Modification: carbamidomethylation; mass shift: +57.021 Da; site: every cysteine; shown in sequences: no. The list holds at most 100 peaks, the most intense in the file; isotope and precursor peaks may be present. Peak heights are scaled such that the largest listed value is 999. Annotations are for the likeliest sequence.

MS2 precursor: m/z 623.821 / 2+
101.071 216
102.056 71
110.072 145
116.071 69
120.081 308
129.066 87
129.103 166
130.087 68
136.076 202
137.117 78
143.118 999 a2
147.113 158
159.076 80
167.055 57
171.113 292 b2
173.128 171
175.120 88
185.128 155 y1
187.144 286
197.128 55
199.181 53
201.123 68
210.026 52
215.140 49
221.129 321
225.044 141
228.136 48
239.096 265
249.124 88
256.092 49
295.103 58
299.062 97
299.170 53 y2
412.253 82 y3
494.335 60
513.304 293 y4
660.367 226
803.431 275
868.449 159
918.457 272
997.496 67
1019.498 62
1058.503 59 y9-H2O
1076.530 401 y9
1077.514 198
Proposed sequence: AVSDTLM[Oxidation]TINR[Label:13C(6)15N(4)]
Confidence in the match: high, 85%
Other possibilities: something unlisted (very low, 15%)
PTMs: oxidation on M7 and a heavy SILAC label on R11
Chemical formula: C44[13C]6H89N11[15N]4O19S
Calculated monoisotopic mass: 1245.6263 Da
Bonds covered: 5 of 10
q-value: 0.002
Source protein: Islet cell autoantigen 1-like protein (ICA1L, Q8NDH6)
Residues whose order the peaks leave open: A1-V2, S3-M7

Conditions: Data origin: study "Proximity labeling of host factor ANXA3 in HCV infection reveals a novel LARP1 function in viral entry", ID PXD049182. The study looks for host proteins near annexin A3 (ANXA3) in hepatitis C virus-infected hepatoma cells, using BioID2 proximity labeling with SILAC quantification. ANXA3-BioID2 or BioID2-only cells, HCV-infected or uninfected, were biotin-labeled. Proteins were proteolysed with trypsin. The peptide ions were fragmented by HCD; the mass spectrometer was Q Exactive.